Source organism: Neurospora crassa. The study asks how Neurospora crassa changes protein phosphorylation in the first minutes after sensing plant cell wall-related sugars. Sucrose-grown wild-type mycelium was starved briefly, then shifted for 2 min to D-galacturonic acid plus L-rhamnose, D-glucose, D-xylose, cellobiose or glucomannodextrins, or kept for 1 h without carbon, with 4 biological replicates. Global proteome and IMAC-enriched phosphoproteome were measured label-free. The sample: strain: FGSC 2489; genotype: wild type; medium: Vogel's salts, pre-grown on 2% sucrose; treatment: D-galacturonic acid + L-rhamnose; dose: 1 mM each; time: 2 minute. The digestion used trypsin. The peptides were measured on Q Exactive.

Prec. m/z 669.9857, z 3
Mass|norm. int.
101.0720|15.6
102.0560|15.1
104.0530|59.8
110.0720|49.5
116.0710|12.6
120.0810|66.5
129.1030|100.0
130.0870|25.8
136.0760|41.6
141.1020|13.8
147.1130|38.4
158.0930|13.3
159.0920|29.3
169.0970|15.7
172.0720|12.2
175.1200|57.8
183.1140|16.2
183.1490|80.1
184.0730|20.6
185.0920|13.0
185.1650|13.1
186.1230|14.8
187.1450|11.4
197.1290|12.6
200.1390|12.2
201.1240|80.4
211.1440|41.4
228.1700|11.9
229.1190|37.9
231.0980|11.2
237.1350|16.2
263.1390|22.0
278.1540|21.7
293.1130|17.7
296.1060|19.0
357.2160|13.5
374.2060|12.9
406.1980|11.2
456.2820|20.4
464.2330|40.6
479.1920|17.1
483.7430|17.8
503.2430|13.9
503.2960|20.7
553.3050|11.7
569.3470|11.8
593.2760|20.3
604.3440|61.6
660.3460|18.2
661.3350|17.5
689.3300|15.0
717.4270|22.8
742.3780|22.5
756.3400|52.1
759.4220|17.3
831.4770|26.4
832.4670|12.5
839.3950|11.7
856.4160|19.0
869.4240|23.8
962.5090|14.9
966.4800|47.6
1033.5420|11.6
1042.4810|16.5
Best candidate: KVEVNGDNADPLYEWMK 99%
Mods: none
Bonds covered: 12 of 16
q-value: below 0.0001
From protein: Glutathione peroxidase (NCU09534, Q7S060)
Protein positions: 163-179
Order not fixed by the main ion series: K1-V2, N5-D7, A9-D10
Interpreted peaks: 102.06 imm(E), 104.05 imm(M), 129.10 y1-H2O, 130.09 y1-NH3, 136.08 imm(Y), 147.11 y1, 159.09 imm(W), 211.14 b2-NH3, 228.17 b2, 278.15 y2, 357.22 b3, 374.21 int(PLY), 406.20 int(LYE), 456.28 b4, 464.23 y3, 479.19 int(YEW), 483.74 y7++, 593.28 y4, 689.33 int(PLYEW), 742.38 b7, 756.34 y5, 839.40 b8-NH3, 856.42 b8, 869.42 y6, 966.48 y7, 1042.48 b10